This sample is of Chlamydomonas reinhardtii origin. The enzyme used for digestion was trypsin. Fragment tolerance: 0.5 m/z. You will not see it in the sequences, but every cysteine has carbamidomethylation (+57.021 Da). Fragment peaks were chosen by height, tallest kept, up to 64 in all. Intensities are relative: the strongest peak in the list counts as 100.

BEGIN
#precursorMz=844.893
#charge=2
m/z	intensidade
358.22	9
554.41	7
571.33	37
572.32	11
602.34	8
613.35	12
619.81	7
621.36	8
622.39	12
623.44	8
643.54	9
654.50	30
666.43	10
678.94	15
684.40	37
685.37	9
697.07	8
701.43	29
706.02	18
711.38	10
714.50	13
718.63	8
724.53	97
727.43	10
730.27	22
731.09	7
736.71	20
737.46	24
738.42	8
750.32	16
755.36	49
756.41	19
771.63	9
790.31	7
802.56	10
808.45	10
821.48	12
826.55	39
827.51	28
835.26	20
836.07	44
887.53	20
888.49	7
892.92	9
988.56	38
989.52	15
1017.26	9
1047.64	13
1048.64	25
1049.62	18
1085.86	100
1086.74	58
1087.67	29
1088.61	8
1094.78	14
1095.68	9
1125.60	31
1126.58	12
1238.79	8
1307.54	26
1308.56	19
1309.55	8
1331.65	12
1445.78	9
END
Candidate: FMGDLHTWVEDNPK
P(correct): 99%
Modifications: none; Monoisotopic mass: 1687.7664 Da; Explained intensity: 25%; Backbone bonds with an ion: 9 of 13; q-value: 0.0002; Observed mass: 1687.771 Da; Order not fixed by the main ion series: G3-D4, W8-V9, E10-D11, P13-K14
Explained peaks:
- y3, 358.22
- y9-18^2, 554.41
- y5, 602.34
- y10^2, 619.81
- b11^2, 666.43
- y12-18^2, 697.07
- b6 or y6, 701.43
- y12^2, 706.02
- y13^2, 771.63
- b7, 802.56
- precursor-18^2, 836.07
- y7, 887.53
- y7 iso1, 888.49
- y8, 988.56
- y8 iso1, 989.52
- y9, 1125.60
- y9 iso1, 1126.58
- y10, 1238.79
- b11, 1331.65
- b12, 1445.78